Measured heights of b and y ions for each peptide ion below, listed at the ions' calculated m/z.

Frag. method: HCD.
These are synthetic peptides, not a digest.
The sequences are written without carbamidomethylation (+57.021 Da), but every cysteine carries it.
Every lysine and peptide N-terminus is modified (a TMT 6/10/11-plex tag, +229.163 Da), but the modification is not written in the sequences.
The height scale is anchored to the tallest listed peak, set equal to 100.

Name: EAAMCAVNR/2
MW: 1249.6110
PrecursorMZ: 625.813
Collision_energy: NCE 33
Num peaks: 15
175.119 97 y1
289.162 17 y2
359.213 68 b1
430.250 31 b2
459.267 6 y4
501.287 43 b3
619.298 8 y5
632.328 58 b4
750.339 20 y6
792.358 51 b5
821.376 37 y7
863.395 100 b6
892.413 84 y8
962.464 60 b7
1076.507 49 b8

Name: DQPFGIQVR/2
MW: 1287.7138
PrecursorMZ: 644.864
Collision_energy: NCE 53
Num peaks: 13
175.119 58 y1
258.169 1 y4 2+
274.187 10 y2
345.197 100 b1
402.246 5 y3
473.256 94 b2
570.308 12 b3
572.352 5 y5
717.377 13 b4
719.420 2 y6
774.398 19 b5
816.473 4 y7
944.531 3 y8

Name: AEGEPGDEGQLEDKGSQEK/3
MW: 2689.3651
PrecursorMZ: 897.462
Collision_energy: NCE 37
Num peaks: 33
301.207 29 b1
376.276 45 y1
430.250 44 b2
487.271 38 b3
505.318 15 y2
567.848 97 y6 2+
616.314 100 b4
625.361 16 y7 2+
633.377 8 y3
689.883 11 y8 2+
713.367 6 b5
720.409 8 y4
746.425 15 y9 2+
770.388 11 b6
777.430 48 y5
810.454 4 y10 2+
838.965 12 y11 2+
885.415 51 b7
903.486 31 y12 2+
957.478 13 b14 2+
960.999 7 y13 2+
989.510 8 y14 2+
1014.458 16 b8
1038.036 65 y15 2+
1071.479 10 b9
1131.068 11 y17 2+
1158.056 7 b18 2+
1195.590 9 y18 2+
1199.538 12 b10
1249.715 8 y7
1378.758 7 y8
1441.664 7 b12
1556.691 25 b13

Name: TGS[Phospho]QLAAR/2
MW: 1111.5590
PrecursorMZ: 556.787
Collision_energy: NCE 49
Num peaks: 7
175.119 100 y1
246.156 13 y2
317.193 15 y3
331.218 15 b1
388.239 14 b2
430.277 10 y4
558.336 10 y5